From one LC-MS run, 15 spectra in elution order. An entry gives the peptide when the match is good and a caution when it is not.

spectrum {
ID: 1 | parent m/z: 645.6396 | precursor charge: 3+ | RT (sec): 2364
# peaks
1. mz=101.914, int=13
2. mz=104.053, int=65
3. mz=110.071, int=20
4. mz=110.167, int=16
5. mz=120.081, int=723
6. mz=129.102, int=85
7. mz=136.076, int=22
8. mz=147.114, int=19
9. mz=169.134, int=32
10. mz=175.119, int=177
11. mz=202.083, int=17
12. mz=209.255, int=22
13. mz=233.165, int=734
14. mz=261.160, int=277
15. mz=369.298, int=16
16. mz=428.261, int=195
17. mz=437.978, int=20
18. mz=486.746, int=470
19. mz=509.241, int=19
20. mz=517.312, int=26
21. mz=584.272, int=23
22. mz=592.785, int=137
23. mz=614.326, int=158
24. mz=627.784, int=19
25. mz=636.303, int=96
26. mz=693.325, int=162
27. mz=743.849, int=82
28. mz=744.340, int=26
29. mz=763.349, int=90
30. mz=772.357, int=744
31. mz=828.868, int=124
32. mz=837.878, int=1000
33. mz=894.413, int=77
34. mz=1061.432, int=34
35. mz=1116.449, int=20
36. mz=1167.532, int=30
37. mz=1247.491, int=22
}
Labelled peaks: none made
Leading candidate: no confident match

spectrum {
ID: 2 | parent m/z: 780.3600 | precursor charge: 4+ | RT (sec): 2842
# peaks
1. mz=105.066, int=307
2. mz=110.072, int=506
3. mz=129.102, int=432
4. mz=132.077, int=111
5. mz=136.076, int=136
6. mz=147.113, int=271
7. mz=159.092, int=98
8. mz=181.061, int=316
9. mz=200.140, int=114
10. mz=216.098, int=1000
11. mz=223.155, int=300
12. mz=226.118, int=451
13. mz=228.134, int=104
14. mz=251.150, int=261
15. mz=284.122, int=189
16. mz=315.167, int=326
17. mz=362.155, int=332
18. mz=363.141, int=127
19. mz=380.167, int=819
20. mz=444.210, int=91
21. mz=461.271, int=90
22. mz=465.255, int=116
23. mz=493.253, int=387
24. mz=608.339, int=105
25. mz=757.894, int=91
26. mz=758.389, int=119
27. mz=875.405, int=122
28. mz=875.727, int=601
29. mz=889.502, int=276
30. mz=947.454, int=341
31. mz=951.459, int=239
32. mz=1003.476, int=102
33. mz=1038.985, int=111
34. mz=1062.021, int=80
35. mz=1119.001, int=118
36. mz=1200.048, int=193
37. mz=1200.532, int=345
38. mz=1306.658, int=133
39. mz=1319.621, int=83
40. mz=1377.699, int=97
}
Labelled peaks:
110.072 Imm-H
129.102 y1-H2O
136.076 Imm-Y
147.113 y1
159.092 Imm-W
362.155 b3-H2O
363.141 b3-NH3
380.167 b3
465.255 a4
493.253 b4
758.389 y14++
875.727 y23+++
1038.985 y19++
1119.001 y20++
1200.532 y21++
Leading candidate: NQHIPQYC[Carbamidomethyl]GSC[Carbamidomethyl]WAHASTSAMADRIN[Deamidated]IK via the M+1 peak (fairly high)
Molecular formula: C131H201N41O42S3; Source protein: Cathepsin Z (CTSZ, Q9UBR2); Protein's organism: Homo sapiens

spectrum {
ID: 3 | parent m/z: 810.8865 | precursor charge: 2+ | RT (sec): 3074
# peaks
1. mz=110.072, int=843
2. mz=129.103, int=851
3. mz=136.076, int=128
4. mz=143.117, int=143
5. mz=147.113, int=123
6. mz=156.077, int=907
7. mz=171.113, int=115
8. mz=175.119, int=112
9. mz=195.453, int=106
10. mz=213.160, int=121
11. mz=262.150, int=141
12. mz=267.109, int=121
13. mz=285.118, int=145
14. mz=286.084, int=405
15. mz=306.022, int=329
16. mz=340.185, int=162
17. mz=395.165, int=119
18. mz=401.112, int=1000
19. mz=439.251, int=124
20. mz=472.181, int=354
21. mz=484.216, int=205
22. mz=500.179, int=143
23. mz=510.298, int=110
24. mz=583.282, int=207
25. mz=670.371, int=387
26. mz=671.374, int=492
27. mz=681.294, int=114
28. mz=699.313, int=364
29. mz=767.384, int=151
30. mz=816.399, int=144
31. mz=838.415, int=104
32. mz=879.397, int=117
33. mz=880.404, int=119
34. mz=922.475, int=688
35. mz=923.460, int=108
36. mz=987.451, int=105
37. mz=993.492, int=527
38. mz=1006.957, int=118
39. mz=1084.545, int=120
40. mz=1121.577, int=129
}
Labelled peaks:
110.072 Imm-H
143.117 VA-CO internal
156.077 y1
171.113 VA internal
267.109 y2-H2O
285.118 y2
286.084 b3
340.185 PLE internal
395.165 y3-H2O
401.112 b4
439.251 PLEV internal
484.216 y4
500.179 b5
583.282 y5
681.294 b7-H2O
699.313 b7
993.492 y9
Leading candidate: C[Pyro-carbamidomethyl]AADVKAPLEVAQEH (medium)

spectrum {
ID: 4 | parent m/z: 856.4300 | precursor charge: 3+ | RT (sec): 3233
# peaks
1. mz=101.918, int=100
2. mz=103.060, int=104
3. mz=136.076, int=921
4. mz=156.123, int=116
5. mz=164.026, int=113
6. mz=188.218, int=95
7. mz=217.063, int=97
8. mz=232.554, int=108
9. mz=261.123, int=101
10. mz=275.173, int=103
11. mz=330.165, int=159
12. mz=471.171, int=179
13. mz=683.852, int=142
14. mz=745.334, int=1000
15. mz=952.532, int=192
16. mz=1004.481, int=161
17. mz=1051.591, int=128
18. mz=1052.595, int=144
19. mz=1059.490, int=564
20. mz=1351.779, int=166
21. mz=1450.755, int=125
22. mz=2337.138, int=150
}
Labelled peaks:
136.076 Imm-Y
275.173 y3
330.165 b3
471.171 PEED internal
745.334 y7
1059.490 y11
Leading candidate: LSEVAKEC[Carbamidomethyl]SIYLIGGSIPEEDAGK via the M+2 peak (low)

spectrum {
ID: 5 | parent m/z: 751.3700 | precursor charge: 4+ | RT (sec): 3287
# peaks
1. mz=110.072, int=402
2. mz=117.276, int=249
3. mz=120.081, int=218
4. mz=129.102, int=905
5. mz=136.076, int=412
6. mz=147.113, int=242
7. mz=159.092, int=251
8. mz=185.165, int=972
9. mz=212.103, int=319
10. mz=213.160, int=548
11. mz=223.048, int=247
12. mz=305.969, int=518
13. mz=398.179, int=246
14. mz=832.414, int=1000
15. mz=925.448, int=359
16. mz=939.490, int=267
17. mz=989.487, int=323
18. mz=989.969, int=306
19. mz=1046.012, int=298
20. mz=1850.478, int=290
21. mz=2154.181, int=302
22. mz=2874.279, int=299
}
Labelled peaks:
110.072 Imm-H
159.092 Imm-W
185.165 a2
212.103 PN internal
213.160 b2
398.179 PNW internal
832.414 y14++
925.448 y16++
939.490 y8
989.487 y17++
1046.012 y18++
Leading candidate: LVEGN[Deamidated]PNWLQGEPPRMQDLIHGQESR via the M+1 peak (very low); or LVEGNPN[Deamidated]WLQGEPPRMQDLIHGQESR via the M+1 peak (very low); or LVEGNPNWLQGEPPRMQDLIHGQESR via the M+2 peak (very low)

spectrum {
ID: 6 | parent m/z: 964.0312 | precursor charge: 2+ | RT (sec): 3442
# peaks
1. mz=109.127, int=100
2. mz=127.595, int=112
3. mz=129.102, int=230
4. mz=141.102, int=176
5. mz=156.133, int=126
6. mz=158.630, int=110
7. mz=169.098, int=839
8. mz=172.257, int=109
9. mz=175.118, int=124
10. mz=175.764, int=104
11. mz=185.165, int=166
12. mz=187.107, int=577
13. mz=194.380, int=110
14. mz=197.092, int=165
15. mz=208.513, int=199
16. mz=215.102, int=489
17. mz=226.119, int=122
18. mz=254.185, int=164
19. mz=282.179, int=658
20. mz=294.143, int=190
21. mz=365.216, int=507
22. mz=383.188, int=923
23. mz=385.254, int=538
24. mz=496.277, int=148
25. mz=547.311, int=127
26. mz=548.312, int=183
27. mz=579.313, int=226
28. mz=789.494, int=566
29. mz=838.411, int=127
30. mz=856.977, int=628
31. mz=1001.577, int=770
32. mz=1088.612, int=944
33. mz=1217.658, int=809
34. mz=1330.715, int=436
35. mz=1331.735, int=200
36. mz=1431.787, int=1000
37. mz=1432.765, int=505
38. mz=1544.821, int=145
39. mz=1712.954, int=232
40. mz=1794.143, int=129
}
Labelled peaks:
141.102 PA-CO internal
169.098 PA internal
175.118 y1
187.107 a2
197.092 b2-H2O
215.102 b2
282.179 PAI internal
294.143 b3-H2O
383.188 b4
385.254 y3
496.277 b5
548.312 y4
579.313 b6-H2O
789.494 y6
856.977 y15++
1001.577 y8
1088.612 y9
1217.658 y10
1330.715 y11
1431.787 y12
1712.954 y15
Leading candidate: [Delta:H(2)C(2)]-STPAITLESPDIKYPLR (fairly high)
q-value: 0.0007; Source protein: NADH-cytochrome b5 reductase 3 (CYB5R3, P00387); Protein's organism: Homo sapiens

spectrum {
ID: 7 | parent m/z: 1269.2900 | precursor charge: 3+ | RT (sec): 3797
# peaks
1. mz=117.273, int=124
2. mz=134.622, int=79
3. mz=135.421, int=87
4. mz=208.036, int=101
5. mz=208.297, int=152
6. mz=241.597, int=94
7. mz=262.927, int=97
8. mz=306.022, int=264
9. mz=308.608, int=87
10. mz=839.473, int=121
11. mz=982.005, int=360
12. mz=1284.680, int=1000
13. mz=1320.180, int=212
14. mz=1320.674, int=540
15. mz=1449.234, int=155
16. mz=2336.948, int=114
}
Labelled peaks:
982.005 y16++
1284.680 y22++
1320.180 y23++
1320.674 y23++ M+1
Leading candidate: FQASEEESWAAPPPVSQPPPC[Carbamidomethyl]NRLPPELFEQLR via the M+2 peak (low)

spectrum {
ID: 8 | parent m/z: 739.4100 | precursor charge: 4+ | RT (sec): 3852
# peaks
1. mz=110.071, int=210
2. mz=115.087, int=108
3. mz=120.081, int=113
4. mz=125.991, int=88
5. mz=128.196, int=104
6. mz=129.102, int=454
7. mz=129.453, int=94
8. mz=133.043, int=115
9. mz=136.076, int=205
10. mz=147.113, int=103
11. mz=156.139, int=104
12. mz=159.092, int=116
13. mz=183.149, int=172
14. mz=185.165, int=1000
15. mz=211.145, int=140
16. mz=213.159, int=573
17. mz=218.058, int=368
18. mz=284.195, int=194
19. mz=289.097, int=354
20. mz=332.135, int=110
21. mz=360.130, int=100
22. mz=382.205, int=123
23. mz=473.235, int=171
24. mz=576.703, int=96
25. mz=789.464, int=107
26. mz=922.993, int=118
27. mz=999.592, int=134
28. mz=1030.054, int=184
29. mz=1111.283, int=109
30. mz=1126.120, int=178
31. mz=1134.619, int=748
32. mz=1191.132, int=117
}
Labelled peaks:
110.071 Imm-H
129.102 y1-H2O
133.043 Imm-C(cam)
136.076 Imm-Y
147.113 y1
183.149 IP-CO internal
185.165 a2
211.145 IP internal
213.159 b2
218.058 GC[Carbamidomethyl] internal
284.195 b3
289.097 AGC[Carbamidomethyl] internal
360.130 AAGC[Carbamidomethyl] internal
789.464 y7
999.592 y9
1126.120 y21-NH3++
1134.619 y21++
Leading candidate: IVAAGC[Carbamidomethyl]IPLTLGGDHTITYPILQAMAKK via the M+2 peak (low)

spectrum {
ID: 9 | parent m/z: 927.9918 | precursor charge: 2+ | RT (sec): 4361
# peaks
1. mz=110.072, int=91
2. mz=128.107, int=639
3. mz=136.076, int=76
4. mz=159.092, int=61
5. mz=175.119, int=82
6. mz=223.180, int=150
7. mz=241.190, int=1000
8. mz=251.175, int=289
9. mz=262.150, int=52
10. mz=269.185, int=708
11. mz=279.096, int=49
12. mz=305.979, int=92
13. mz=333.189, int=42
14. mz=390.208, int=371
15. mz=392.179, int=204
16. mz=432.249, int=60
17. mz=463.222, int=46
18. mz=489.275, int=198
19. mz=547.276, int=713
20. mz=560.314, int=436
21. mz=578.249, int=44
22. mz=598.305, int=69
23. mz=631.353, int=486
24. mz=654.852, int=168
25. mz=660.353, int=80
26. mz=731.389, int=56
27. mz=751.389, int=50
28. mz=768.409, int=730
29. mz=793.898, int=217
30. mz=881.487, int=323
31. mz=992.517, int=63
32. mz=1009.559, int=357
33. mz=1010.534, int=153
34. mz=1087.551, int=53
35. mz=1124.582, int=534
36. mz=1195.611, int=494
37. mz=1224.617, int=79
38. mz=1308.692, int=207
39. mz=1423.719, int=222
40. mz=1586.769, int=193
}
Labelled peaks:
110.072 Imm-H
128.107 a1
136.076 Imm-Y
175.119 y1
241.190 a2
251.175 b2-H2O
262.150 y2
269.185 b2
279.096 YD internal
333.189 y3
390.208 y4
392.179 LYD internal
432.249 b3
489.275 y5
547.276 b4
560.314 y6
598.305 y12++
631.353 y7
654.852 y13++
660.353 b5
731.389 b6
751.389 y8-NH3
768.409 y8
793.898 y15++
881.487 y9
992.517 y10-NH3
1009.559 y10
1087.551 b9
1124.582 y11
1195.611 y12
1224.617 b10
1308.692 y13
1423.719 y14
1586.769 y15
Leading candidate: [Acetyl]-LLYDLADQLHAAVGASR (medium)

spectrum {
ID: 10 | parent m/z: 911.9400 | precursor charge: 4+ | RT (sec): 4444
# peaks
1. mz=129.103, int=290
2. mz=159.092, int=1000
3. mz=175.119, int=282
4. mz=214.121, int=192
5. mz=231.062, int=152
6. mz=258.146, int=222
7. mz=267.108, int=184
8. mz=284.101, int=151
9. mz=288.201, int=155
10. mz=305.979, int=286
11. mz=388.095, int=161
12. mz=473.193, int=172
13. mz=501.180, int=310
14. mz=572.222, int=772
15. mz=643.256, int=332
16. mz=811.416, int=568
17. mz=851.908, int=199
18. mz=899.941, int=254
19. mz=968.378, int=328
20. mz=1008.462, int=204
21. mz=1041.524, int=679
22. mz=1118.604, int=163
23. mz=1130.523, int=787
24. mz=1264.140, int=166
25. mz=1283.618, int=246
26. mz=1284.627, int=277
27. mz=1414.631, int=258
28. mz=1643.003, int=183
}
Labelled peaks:
159.092 Imm-W
175.119 y1
258.146 VGT internal
267.108 b2
288.201 y2
811.416 y6
851.908 b17++
899.941 b18-NH3++
1041.524 y8
1130.523 y20++
1283.618 b12
1284.627 b12 M+1
Leading candidate: EHSLSKPYQGVGTGSSSLWN[Deamidated]LMGNAMVMTQYIR via the M+1 peak (low); or EHSLSKPYQGVGTGSSSLWNLMGNAMVMTQYIR via the M+2 peak (very low)
Source protein: VIP36-like protein (LMAN2L, Q9H0V9); Protein's organism: Homo sapiens

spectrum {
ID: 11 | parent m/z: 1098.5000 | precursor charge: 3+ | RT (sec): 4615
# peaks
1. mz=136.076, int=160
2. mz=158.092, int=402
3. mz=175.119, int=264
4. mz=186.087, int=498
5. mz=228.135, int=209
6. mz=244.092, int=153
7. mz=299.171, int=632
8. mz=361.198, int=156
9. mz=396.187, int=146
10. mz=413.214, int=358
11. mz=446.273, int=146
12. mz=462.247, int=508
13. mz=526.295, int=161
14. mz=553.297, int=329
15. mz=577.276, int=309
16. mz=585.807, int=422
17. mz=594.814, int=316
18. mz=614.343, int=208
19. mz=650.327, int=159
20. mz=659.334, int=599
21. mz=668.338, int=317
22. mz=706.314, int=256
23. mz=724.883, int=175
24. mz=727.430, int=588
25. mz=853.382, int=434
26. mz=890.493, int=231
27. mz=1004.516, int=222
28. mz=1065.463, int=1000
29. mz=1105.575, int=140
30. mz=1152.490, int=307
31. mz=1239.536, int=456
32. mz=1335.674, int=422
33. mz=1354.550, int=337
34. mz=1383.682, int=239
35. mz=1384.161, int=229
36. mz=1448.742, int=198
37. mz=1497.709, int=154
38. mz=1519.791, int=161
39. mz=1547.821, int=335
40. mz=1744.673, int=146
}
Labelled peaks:
136.076 Imm-Y
158.092 y1-NH3
175.119 y1
244.092 QD internal
361.198 y2
462.247 y3
553.297 b10++
577.276 y4
594.814 b11-H2O++
614.343 b6
659.334 b12-H2O++
668.338 b12++
706.314 y5
724.883 b13++
727.430 b7
853.382 y6
890.493 b8
1004.516 b9
1065.463 y8
1105.575 b10
1152.490 y9
1239.536 y10
1335.674 b12
1354.550 y11
1448.742 b13
1547.821 b14
1744.673 y14
Leading candidate: RAMLAAIYNTTELVMMQDSSPDFEDTWR via the M+2 peak (fairly high); or RAMLAAIYNTTELVMMQ[Deamidated]DSSPDFEDTWR via the M+1 peak (very low)
Molecular formula: C142H219N37O47S3; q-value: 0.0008; Source protein: Ubiquinone biosynthesis protein COQ9, mitochondrial (COQ9, O75208); Protein's organism: Homo sapiens

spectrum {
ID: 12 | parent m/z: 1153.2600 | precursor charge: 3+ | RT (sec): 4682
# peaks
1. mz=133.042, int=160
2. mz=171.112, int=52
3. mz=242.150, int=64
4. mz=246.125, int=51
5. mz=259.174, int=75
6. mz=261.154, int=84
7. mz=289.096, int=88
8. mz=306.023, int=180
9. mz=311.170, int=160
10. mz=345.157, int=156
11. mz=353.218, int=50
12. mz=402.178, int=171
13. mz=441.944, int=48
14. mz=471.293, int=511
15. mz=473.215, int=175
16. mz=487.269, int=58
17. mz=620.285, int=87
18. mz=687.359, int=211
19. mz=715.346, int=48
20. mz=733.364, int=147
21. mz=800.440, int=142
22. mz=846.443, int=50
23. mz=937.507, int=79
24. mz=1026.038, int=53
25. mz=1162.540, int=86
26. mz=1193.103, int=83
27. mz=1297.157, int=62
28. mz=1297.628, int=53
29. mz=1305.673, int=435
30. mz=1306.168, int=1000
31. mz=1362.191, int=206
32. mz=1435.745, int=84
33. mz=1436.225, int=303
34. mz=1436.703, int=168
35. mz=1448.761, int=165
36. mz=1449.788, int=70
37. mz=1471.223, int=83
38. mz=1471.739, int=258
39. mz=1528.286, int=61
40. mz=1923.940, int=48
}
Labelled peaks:
133.042 Imm-C(cam)
171.112 b2
242.150 b3
261.154 y3
289.096 GAC[Carbamidomethyl] internal
345.157 AC[Carbamidomethyl]L internal
402.178 b4
471.293 y5
687.359 y7
715.346 b7-H2O
733.364 b7
800.440 y8
846.443 b8
937.507 y9
1026.038 y19++
1297.157 y24-NH3++
1305.673 y24++
1306.168 y24++ M+1
1362.191 y25++
1435.745 y26++
1448.761 y14
1471.223 y27++
Leading candidate: LGAC[Carbamidomethyl]LAFLPEAFDFIARDPAETLHLSEPLGGK via the M+2 peak (fairly high)
Molecular formula: C158H243N39O46S; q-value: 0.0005; Source protein: Deaminated glutathione amidase (NIT1, Q86X76); Protein's organism: Homo sapiens

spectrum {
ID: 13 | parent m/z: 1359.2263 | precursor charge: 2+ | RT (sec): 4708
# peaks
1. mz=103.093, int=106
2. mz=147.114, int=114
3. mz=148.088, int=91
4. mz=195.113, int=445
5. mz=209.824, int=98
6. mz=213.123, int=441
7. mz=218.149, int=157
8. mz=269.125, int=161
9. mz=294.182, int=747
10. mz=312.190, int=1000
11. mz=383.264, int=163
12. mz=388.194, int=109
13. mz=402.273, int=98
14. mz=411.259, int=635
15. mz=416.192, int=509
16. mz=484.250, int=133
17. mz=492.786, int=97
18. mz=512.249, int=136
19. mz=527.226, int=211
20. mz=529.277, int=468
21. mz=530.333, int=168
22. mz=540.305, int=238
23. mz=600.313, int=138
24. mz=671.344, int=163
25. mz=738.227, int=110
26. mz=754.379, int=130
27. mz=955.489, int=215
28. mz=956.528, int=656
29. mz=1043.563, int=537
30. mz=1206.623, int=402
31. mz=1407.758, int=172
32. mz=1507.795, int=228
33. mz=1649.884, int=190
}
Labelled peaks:
147.114 y1
195.113 b2-H2O
213.123 b2
218.149 y2
269.125 PGN internal
294.182 b3-H2O
312.190 b3
383.264 a4
402.273 y4
411.259 b4
416.192 PGNF internal
529.277 PGNFI internal
530.333 y5
540.305 b5
600.313 PGNFIA internal
955.489 b9
956.528 y9
1043.563 y10
1206.623 y11
1507.795 y14
1649.884 y16
Leading candidate: [Delta:H(2)C(2)]-VSVVEPGNFIAATSLYSPESIQAIAK (fairly high)
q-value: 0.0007; Source protein: D-beta-hydroxybutyrate dehydrogenase, mitochondrial (BDH1, Q02338); Protein's organism: Homo sapiens

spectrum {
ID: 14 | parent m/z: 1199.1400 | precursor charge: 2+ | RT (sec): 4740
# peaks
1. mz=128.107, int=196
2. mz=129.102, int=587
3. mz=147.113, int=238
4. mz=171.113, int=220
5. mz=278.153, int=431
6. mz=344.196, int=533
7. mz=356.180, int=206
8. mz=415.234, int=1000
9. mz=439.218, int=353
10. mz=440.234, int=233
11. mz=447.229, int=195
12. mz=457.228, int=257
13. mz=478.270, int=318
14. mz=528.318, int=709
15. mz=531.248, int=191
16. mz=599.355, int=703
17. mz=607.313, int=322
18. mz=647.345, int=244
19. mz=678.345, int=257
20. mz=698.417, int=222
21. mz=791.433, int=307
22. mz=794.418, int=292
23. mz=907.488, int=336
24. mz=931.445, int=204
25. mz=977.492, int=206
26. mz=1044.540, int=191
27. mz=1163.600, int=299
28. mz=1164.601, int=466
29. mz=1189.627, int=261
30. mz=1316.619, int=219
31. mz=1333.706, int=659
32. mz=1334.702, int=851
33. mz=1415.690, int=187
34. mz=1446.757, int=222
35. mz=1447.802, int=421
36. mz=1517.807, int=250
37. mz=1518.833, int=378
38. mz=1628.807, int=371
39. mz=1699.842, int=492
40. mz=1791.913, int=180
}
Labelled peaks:
344.196 b3
415.234 b4
440.234 y4
528.318 b5
599.355 b6
698.417 b7
931.445 y8
1044.540 y9
1316.619 y12
1415.690 y13
1628.807 y16
1699.842 y17
Leading candidate: [Delta:H(2)C(2)]-FGLALAVAGGVVNSALYNVDAGHR (low)

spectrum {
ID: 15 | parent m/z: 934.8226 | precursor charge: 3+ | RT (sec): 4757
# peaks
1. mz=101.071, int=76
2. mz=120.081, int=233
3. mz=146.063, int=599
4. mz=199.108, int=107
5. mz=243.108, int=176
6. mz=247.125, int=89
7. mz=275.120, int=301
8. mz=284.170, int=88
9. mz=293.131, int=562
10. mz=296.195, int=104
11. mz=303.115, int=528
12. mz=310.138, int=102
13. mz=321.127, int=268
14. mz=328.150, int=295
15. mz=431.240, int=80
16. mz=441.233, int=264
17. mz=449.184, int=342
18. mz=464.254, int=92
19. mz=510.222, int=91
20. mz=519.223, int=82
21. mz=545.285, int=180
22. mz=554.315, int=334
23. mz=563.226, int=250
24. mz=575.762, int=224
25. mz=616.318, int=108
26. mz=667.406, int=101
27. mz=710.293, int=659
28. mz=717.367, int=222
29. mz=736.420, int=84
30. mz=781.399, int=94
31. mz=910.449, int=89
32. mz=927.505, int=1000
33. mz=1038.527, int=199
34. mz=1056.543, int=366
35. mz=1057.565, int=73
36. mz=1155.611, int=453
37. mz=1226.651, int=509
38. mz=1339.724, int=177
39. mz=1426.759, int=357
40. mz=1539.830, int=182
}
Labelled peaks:
101.071 Imm-Q
120.081 Imm-F
146.063 a1
199.108 PT internal
243.108 QN internal
284.170 y2
293.131 a2
303.115 b2-H2O
310.138 PTE-H2O internal
321.127 b2
328.150 PTE internal
431.240 y3
441.233 PTEL internal
449.184 b3
464.254 y8++
545.285 y4
554.315 PTELL internal
563.226 b4
616.318 y5
710.293 b5
717.367 y6
927.505 y8
1038.527 y9-H2O
1056.543 y9
1155.611 y10
1226.651 y11
1339.724 y12
1426.759 y13
1539.830 y14
Leading candidate: [Acetyl]-MFQNFPTELLLSLAVEPLTANFHK (fairly high)
Molecular formula: C131H200N30O36S; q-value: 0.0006; Source protein: Gamma-glutamyl hydrolase (GGH, Q92820); Protein's organism: Homo sapiens

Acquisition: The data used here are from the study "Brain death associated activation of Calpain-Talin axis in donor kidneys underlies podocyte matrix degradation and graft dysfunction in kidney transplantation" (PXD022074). Sampled organism(s): Homo sapiens. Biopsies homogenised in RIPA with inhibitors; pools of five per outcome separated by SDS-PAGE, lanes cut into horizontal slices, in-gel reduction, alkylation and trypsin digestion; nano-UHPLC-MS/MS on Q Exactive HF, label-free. Sample details: run type: fraction series; material: kidney cortex biopsy, pooled; fraction: gel slice 17. The peptides result from digestion with trypsin. The instrument used was Q Exactive HF.